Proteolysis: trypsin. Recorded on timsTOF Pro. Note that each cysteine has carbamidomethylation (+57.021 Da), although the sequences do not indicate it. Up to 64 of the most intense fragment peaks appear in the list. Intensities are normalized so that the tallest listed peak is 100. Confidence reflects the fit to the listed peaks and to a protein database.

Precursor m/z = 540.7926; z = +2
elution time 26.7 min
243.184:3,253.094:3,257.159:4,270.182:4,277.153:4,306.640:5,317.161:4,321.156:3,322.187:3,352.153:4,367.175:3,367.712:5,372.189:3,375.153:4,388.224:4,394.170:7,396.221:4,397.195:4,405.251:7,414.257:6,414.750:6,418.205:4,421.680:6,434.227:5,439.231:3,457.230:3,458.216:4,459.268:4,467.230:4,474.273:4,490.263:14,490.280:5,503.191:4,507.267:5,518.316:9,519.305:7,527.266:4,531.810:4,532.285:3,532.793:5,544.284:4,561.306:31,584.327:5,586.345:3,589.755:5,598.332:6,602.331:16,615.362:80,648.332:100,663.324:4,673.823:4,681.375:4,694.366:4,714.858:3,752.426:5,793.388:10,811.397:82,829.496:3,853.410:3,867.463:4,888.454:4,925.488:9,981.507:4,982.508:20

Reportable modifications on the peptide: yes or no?
None to report.

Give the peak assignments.
y4 490.263; y5 561.306; y6 648.332; y7 811.397; y9 981.507; b3 270.182; y2-NH3 257.159; y7-H2O 793.388; y7-H2O²⁺ 397.195; b9-H2O 888.454; int. LY 277.153; int. SASE 375.153

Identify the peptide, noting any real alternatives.
VGLYSASEVR [90%]